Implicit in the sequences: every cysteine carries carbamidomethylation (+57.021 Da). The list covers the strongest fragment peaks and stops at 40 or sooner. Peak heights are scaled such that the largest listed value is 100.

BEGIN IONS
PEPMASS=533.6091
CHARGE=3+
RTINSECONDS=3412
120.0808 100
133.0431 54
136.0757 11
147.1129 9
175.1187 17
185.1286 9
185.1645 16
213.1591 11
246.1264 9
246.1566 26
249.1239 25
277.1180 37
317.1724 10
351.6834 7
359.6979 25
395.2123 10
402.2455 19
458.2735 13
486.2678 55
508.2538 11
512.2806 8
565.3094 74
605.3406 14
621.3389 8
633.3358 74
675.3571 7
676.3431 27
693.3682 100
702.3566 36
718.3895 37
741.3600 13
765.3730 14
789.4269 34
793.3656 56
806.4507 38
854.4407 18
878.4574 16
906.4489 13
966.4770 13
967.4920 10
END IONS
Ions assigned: 693.3682 -> y5+ | 120.0808 -> immonium F | 565.3094 -> y4+ | 633.3358 -> b5+ | 793.3656 -> b6+ | 486.2678 -> b4+ | 133.0431 -> immonium C(cam) | 806.4507 -> y6+ | 789.4269 -> y6-NH3+ | 676.3431 -> y5-NH3+ | 402.2455 -> y3+ | 175.1187 -> y1+ | 878.4574 -> a7+ | 765.3730 -> a6+ | 605.3406 -> a5+ | 458.2735 -> a4+ | 966.4770 -> y7+ | 906.4489 -> b7+ | 136.0757 -> immonium Y | 395.2123 -> y6-NH3++ | 317.1724 -> b5++
Possible sequences:
- RESIFCIQYNIR: 0.99
Modified residues: only the fixed ones; Molecular formula: C70H111N21O20S; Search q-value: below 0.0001

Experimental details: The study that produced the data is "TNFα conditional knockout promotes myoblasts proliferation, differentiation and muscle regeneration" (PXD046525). organism=Mus musculus. The study asks how loss of TNFα in muscle affects myoblast differentiation and which proteins in the TNFα pathway change. Primary myoblasts from floxed control and TNFα conditional knockout mice were differentiated for 2 days, and their nuclear and cytoplasmic proteins were profiled separately. Sample details: material: primary myoblasts; genotype: floxed control (Tnf flox); time: 2 days differentiation; extract: nuclear protein fraction. Protein cleavage by trypsin. Note that the data were acquired on Orbitrap Exploris 480 with HCD fragmentation.